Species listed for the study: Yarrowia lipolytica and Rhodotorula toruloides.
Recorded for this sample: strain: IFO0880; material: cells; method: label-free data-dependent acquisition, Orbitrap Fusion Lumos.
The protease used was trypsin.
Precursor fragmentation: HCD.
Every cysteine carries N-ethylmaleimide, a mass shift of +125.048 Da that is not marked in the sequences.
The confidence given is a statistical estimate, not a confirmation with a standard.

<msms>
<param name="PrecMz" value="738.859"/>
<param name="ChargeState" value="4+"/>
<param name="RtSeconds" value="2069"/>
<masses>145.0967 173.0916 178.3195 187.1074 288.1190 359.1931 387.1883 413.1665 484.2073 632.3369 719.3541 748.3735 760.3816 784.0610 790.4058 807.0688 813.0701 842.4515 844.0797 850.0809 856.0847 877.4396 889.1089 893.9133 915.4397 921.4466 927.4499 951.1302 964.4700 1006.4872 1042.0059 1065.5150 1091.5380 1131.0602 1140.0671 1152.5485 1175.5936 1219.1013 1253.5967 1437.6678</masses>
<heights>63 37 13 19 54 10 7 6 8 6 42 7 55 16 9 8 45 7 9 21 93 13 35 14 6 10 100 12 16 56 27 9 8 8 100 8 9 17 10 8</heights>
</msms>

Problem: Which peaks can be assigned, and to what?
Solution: y5 at 632.3369; y7 at 790.4058; y8 at 877.4396; y9 at 964.4700; y10 at 1065.5150; y11 at 1152.5485; y12 at 1253.5967; y17++ at 893.9133; y19++ at 1006.4872; y20++ at 1042.0059; y21++ at 1091.5380; y22++ at 1140.0671; y22+++ at 760.3816; y23++ at 1175.5936; y23+++ at 784.0610; y24++ at 1219.1013; y24+++ at 813.0701; y25+++ at 856.0847; y26+++ at 889.1089; y27+++ at 927.4499; y28+++ at 951.1302; b2 at 173.0916; b3 at 288.1190; b4 at 387.1883; y22-H2O++ at 1131.0602; a2 at 145.0967; a4 at 359.1931

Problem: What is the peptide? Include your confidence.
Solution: TADVESAPVAPKPDHPSTSTSSASTNIER
Reliability: 99%
Could also be: nothing close

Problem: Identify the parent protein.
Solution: BY PROTMAP: gi|472584894|gb|EMS22469.1| ATP-binding cassette, subfamily B (MDR/TAP), member 1 [Rhodosporidium toruloides NP11] gi|647400971|emb|CDR46869.1| RHTO0S13e02740g1_1 [Rhodosporidium torulo... (FGENESH: predicted gene_18.8, A0A0K3CVY7, Rhodotorula toruloides), residues 65 to 93.